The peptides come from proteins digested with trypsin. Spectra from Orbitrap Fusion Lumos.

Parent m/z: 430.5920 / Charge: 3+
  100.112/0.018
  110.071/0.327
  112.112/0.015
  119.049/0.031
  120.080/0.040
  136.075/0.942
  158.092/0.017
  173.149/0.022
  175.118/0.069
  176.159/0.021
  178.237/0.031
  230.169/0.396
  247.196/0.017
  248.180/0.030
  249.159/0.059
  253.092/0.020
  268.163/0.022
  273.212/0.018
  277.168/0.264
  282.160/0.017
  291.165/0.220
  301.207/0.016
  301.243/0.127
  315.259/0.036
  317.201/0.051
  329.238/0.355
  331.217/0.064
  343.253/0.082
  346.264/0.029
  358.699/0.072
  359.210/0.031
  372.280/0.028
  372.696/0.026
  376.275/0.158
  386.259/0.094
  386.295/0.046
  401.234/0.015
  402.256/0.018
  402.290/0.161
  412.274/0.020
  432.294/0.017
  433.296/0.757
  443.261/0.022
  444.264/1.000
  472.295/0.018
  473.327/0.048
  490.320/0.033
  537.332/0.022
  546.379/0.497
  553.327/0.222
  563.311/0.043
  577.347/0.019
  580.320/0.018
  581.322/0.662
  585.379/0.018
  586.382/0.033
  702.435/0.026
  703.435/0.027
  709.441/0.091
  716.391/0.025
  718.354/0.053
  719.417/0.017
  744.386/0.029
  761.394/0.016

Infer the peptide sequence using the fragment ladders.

Since the precursor at m/z 430.5920 has charge 3+, its neutral mass is 1288.754 Da.

Starting from water plus a proton (19.018), the y series reads from the C-terminus:
y1 376.275: +357.257 = K(+229.16)
y2 433.296: +57.021 = G
y3 546.379: +113.083 = L/I
y4 709.441: +163.062 = Y
MH+ - last y ion: 580.32 = an unresolved gap

Series: b; read from: N-terminus; start: a proton (1.007):
b1 329.238: +328.231 = V with the terminal +229.16
b2 444.264: +115.026 = D
b3 581.322: +137.058 = H
b4 744.386: +163.064 = Y
Taking water and the last b ion from MH+ leaves 527.36 = an unresolved gap

Match = (tmt)-VDHYLGK(tmt), mass (calc.) = 1288.755 Da. The masses do not tell L from I, so that choice is not read from the ladders.

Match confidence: 0.99
Marked peaks: imm. H (110.07) | imm. Y (136.08) | whole tag (230.17) | int(DH) (253.09) | b3-H2O^2+ (282.16) | b3^2+ (291.17) | a1 (301.24) | b1 (329.24) | b4^2+ (372.70) | y1 (376.28) | y2 (433.30) | b2 (444.26) | y3 (546.38) | a3 (553.33) | b3-H2O (563.31) | b3 (581.32) | y4 (709.44) | a4 (716.39) | b4 (744.39)